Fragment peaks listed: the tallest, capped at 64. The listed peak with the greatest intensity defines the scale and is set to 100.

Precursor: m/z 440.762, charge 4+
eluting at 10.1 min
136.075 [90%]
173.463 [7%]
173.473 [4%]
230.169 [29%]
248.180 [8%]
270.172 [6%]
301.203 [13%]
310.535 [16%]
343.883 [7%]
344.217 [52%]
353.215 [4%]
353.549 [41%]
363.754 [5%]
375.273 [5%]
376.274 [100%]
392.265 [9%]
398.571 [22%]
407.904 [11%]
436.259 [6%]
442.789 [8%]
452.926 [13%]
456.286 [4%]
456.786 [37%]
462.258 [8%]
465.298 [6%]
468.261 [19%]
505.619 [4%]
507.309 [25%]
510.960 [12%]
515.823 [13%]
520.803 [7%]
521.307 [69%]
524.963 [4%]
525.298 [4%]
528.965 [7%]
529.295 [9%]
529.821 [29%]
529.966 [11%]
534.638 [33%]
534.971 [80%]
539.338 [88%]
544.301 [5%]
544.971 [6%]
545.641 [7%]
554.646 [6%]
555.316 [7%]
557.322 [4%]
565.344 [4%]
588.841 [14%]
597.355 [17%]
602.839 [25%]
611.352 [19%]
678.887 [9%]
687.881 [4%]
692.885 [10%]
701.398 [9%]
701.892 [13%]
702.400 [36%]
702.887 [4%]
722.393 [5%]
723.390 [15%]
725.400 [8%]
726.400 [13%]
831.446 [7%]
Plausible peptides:
1. [TMT6plex]-RK[TMT6plex]GEEYYK[TMT6plex] - confident, 98%
Elemental formula: C72[13C]12H133N16[15N]3O21; Calculated mass: 1759.0237 Da; Order not fixed by the main ion series: K2-E4
Peak annotations: imm(Y) 136.075 | whole tag 230.169 | y2²⁺ 270.172 | b4³⁺ 310.535 | b5³⁺ 353.549 | b2-NH3²⁺ 363.754 | y1 376.274 | b3-NH3²⁺ 392.265 | b6³⁺ 407.904 | p-H2O⁴⁺ 436.259 | b4-NH3²⁺ 456.786 | b7³⁺ 462.258 | b4²⁺ 465.298 | b5-NH3²⁺ 521.307 | b5²⁺ 529.821 | y2 539.338 | b6-NH3²⁺ 602.839 | b6²⁺ 611.352 | y7²⁺ 687.881 | b7²⁺ 692.885 | y3 702.400 | y4 831.446

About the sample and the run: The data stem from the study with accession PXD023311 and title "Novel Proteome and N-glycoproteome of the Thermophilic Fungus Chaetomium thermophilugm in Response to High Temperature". This one is from Thermochaetoides thermophila. Mycelium ground in liquid nitrogen, phenol extraction, trypsin digestion, TMT-10plex labelling, high-pH reversed-phase fractionation; HILIC glycopeptide enrichment with PNGase F deglycosylation; nanoLC-MS/MS data-dependent acquisition on Orbitrap. Conditions of this sample: strain: CGMCC 3.17990; material: mycelium; medium: CCM medium; time: 3 days growth; temperature: 30, 50 and 55 °C mixed in one TMT set; fraction: 9. Digest: trypsin. The fragmentation method was HCD, and the measurements were made on Q Exactive Plus.